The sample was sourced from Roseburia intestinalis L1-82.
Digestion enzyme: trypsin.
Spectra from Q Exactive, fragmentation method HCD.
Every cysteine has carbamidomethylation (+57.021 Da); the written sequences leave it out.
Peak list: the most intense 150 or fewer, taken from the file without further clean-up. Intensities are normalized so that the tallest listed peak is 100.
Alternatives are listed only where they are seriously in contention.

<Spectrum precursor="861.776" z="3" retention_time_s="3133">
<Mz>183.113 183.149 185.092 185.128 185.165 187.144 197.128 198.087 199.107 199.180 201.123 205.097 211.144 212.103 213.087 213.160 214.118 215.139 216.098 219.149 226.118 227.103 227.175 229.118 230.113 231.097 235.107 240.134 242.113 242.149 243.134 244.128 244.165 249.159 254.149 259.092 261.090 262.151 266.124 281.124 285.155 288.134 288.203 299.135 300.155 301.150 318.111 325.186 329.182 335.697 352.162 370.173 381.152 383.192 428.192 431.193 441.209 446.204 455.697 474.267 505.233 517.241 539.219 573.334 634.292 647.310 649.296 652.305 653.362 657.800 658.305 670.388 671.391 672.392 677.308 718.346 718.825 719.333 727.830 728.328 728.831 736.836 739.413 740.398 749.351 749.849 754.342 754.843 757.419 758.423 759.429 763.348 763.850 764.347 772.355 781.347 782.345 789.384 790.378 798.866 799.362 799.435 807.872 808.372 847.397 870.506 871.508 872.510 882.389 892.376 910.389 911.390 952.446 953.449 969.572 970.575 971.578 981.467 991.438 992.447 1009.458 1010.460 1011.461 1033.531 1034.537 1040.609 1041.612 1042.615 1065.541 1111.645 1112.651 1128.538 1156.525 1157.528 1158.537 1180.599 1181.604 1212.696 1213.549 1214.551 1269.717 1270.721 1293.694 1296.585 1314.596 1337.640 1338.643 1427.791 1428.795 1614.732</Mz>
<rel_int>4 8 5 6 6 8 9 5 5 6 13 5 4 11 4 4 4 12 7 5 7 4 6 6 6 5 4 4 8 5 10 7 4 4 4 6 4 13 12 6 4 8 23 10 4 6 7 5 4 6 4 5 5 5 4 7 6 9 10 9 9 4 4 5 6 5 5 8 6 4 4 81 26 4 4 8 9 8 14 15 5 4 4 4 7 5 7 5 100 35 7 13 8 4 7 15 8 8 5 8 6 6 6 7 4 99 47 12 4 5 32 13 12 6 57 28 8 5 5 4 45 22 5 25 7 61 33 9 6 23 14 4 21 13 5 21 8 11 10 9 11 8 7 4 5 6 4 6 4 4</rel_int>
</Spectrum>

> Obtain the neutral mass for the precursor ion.
Evaluating 3 × (m/z − 1.00728) gives 2582.306 Da.

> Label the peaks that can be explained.
183.113 int(IS-H2O) | 185.092 int(SP) | 185.165 int(VI-CO) | 187.144 int(TL-CO) | 197.128 int(PV) | 198.087 int(GTG-H2O) | 201.123 int(IS) | 205.097 int(FG) | 212.103 int(GTA-H2O) | 213.160 int(VI) | 215.139 int(TL) | 216.098 int(GTG) | 226.118 int(TAA-H2O) | 229.118 int(EV) | 230.113 int(GTA) | 231.097 int(EE-CO) | 242.149 int(AAV) | 243.134 int(LE) | 244.128 int(TAA) | 254.149 int(PVG) | 259.092 int(EE) | 266.124 b3 | 288.203 y2 | 300.155 int(GEL) | 301.150 int(GTAA) | 335.697 y6++ | 381.152 b4 | 383.192 int(PVGE) | 455.697 b9++ | 474.267 y4 | 505.233 b10++ | 539.219 b6 | 573.334 y5 | 634.292 b7-H2O | 652.305 b7 | 653.362 y6-NH3 | 657.800 b13++ | 658.305 b13++ isotope | 670.388 y6 | 671.391 y6 isotope | 672.392 y6 2nd isotope | 677.308 b14-H2O++ | 727.830 b15-H2O++ | 728.328 b15-H2O++ isotope | 728.831 b15-H2O++ 2nd isotope | 736.836 b15++ | 739.413 y7-H2O | 740.398 y7-NH3 | 757.419 y7 | 758.423 y7 isotope | 759.429 y7 2nd isotope | 772.355 b16++ | 781.347 b8 | 782.345 b8 isotope | 798.866 b17-H2O++ | 799.362 b17-H2O++ isotope | 807.872 b17++ | 808.372 b17++ isotope | 870.506 y8 | 871.508 y8 isotope | 872.510 y8 2nd isotope | 882.389 a9 | 892.376 b9-H2O | 910.389 b9 | 911.390 b9 isotope | 969.572 y9 | 970.575 y9 isotope | 971.578 y9 2nd isotope | 981.467 a10 | 991.438 b10-H2O | 992.447 b10-H2O isotope | 1009.458 b10 | 1010.460 b10 isotope | 1011.461 b10 2nd isotope | 1040.609 y10 | 1041.612 y10 isotope | 1042.615 y10 2nd isotope | 1111.645 y11 | 1112.651 y11 isotope | 1128.538 a11 | 1156.525 b11 | 1157.528 b11 isotope | 1158.537 b11 2nd isotope | 1212.696 y12 | 1213.549 b12 | 1214.551 b12 isotope | 1269.717 y13 | 1270.721 y13 isotope | 1296.585 b13-H2O | 1314.596 b13 | 1427.791 y15 | 1428.795 y15 isotope | 1614.732 b17

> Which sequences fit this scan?
AGHDGTLEEVFGTGTAAVISPVGELR - almost certain, 99%
Likely also present: IGMELFYAEGPEIVR/2 at m/z 862.44, with 431.193 b4 | 799.435 y7 | 1033.531 y9 | 1180.599 y10